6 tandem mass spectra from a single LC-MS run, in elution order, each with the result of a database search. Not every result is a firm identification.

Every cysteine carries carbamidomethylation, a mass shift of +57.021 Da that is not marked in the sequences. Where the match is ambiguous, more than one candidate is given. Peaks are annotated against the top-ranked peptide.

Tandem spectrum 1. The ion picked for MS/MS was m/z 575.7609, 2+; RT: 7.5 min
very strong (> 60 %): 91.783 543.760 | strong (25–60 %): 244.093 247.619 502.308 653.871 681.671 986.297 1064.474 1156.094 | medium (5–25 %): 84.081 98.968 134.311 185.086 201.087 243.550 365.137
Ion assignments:
502.31  y4
244.09  b3
543.76  parent-CH4SO²⁺
84.08  Imm-K-NH3
Top hit: GDAEEM(ox)AQRK
Probability: 60%

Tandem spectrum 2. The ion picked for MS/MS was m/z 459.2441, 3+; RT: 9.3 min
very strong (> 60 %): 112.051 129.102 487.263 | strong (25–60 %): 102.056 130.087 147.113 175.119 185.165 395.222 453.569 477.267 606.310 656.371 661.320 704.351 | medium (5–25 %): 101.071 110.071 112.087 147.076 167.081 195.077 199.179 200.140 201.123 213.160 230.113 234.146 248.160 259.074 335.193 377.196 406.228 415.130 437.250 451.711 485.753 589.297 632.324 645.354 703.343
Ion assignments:
147.11  y1
248.16  y2
335.19  y3
406.23  y4
477.27  y5
606.31  y6
656.37  b5
485.75  b8²⁺
129.10  y1-H2O
130.09  y1-NH3
377.20  b6-NH3²⁺
453.57  parent-NH3³⁺
230.11  AAS internal
102.06  Imm-E
112.09  Imm-R-NH3
Top hit: RKLEENEAASTK
Probability: 99%
Mods: none; Calculated monoisotopic mass: 1374.7103 Da; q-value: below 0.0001; Taxon: Mus musculus

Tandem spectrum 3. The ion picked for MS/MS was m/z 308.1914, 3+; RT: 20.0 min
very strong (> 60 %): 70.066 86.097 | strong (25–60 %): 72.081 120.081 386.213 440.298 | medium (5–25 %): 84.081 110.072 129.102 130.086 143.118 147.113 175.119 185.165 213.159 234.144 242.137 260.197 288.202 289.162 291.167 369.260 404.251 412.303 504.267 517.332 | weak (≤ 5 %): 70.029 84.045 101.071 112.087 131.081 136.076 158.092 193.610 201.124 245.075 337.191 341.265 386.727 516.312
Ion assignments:
175.12  y1
289.16  y3
386.21  y4
193.61  y4²⁺
242.14  y5²⁺
369.26  b3
440.30  b4
158.09  y1-NH3
341.27  a3
412.30  a4
185.17  IV-CO internal
213.16  IV internal
70.07  Imm-P
72.08  Imm-V
86.10  Imm-L/I
112.09  Imm-R-NH3
Top hit: RIVAPPGGR
Probability: 99%
Mods: none; Calculated monoisotopic mass: 921.5508 Da; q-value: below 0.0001

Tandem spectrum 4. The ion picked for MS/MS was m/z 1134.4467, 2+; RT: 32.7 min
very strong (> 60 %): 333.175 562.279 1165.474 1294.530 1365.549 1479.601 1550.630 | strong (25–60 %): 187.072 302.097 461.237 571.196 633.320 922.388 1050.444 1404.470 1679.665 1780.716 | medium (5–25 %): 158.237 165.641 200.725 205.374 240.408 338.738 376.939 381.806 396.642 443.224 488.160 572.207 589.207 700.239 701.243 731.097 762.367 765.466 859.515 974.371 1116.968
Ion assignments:
333.18  y3
461.24  y4
562.28  y5
633.32  y6
762.37  y7
922.39  y8
1050.44  y9
1165.47  y10
1294.53  y11
1365.55  y12
1479.60  y13
1550.63  y14
1679.67  y15
1780.72  y16
302.10  b3
488.16  b5
589.21  b6
974.37  b10
443.22  y4-H2O
571.20  b6-H2O
700.24  b7-H2O
187.07  GE internal
Top hit: DGEGETEANAEDQCEATQGEK
Probability: 99%
Mods: only the fixed ones; Calculated monoisotopic mass: 2266.8768 Da; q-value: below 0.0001; Taxon: Mus musculus

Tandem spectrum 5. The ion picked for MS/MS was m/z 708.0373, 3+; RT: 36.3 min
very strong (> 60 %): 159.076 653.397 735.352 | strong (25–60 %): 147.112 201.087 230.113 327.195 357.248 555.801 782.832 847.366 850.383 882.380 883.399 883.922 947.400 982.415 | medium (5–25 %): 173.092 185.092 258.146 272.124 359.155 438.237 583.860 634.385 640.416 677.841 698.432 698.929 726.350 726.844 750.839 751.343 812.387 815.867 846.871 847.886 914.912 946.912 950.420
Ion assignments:
147.11  y1
357.25  y3
327.20  b5²⁺
555.80  b9²⁺
677.84  b11²⁺
735.35  b12²⁺
812.39  b14²⁺
726.35  b12-H2O²⁺
726.84  b12-NH3²⁺
Top hit: RRKPDQTLDEDDPGAAPLK
Probability: 90%
Mods: none; Calculated monoisotopic mass: 2121.0814 Da; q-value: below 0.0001; Taxon: Mus musculus

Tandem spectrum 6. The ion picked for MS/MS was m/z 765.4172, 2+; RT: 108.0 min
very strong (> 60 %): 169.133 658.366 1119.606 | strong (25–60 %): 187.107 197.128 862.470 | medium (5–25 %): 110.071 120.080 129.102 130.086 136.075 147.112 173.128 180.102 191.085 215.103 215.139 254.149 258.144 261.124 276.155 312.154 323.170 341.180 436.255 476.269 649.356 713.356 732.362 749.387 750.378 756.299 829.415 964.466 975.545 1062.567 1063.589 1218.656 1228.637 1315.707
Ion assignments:
147.11  y1
276.16  y2
476.27  y4
749.39  y6
862.47  y7
975.55  y8
1062.57  y9
1119.61  y10
1218.66  y11
1315.71  y12
658.37  y12²⁺
215.10  b2
312.15  b3
129.10  y1-H2O
130.09  y1-NH3
258.14  y2-H2O
732.36  y6-NH3
649.36  y12-H2O²⁺
187.11  a2
169.13  VP-CO internal
197.13  VP internal
215.14  IT internal
254.15  PVG internal
341.18  PVGS internal
Top hit: DVPVGSIICITVEK
Probability: 90%
Mods: only the fixed ones; Calculated monoisotopic mass: 1528.8171 Da

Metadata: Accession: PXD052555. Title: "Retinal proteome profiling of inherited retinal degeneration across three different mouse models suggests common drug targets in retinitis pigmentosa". The sample comes from Mus musculus. Digested with trypsin. Precursors were fragmented using HCD; instrument: Q Exactive.